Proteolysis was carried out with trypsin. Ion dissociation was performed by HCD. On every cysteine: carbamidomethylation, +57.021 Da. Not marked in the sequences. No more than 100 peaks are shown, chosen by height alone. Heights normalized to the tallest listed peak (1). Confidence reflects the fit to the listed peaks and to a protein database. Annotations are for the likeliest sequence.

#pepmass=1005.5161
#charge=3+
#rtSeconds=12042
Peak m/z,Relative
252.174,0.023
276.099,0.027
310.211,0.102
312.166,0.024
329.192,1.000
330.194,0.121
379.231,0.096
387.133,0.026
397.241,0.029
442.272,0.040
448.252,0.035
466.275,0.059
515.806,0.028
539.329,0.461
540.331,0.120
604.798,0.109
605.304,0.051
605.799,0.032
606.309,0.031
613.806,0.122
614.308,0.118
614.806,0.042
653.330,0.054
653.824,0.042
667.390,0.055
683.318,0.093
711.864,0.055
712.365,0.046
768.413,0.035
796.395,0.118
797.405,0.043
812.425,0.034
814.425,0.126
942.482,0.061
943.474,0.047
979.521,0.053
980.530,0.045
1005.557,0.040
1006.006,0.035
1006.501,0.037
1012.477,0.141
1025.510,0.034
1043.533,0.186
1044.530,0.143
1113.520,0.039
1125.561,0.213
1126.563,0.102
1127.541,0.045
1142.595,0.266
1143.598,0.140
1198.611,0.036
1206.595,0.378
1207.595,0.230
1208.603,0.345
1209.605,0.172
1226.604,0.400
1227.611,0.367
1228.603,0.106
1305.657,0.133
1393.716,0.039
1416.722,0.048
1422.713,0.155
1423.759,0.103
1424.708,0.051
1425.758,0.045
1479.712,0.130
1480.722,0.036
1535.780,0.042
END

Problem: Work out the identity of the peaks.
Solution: y3 at 329.19, y5 at 539.33, b11 at 1226.60, y10 at 1206.60, b11 13C at 1227.61, b11-H2O at 1208.60, y10-CH4SO at 1142.60, y10 13C at 1207.60, b10 at 1125.56, y9 at 1043.53, b11-H2O 13C at 1209.61, b13 at 1422.71, y9 13C at 1044.53, b9 at 1012.48, y10-CH4SO 13C at 1143.60, y11 at 1305.66, y13 at 1479.71, y7 at 814.43, y3 13C at 330.19, y5 13C at 540.33, b7 at 796.40, b10 13C at 1126.56, PVI internal at 310.21, b6 at 683.32, y8 at 942.48, y6 at 667.39, y11²⁺ at 653.33, b7 13C at 797.41, y4 at 442.27, y25-H2O²⁺ at 1393.72, y13 13C at 1480.72, a11 at 1198.61, y9-H2O at 1025.51, PVIS internal at 397.24, QM[Oxidation] internal at 276.10, y3-NH3 at 312.17

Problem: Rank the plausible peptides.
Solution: LPPTNCISELTPVISSVYTQM[Oxidation]QPLPGR (98%)

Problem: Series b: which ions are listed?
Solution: b6, b7, b9, b10, b11 and b13.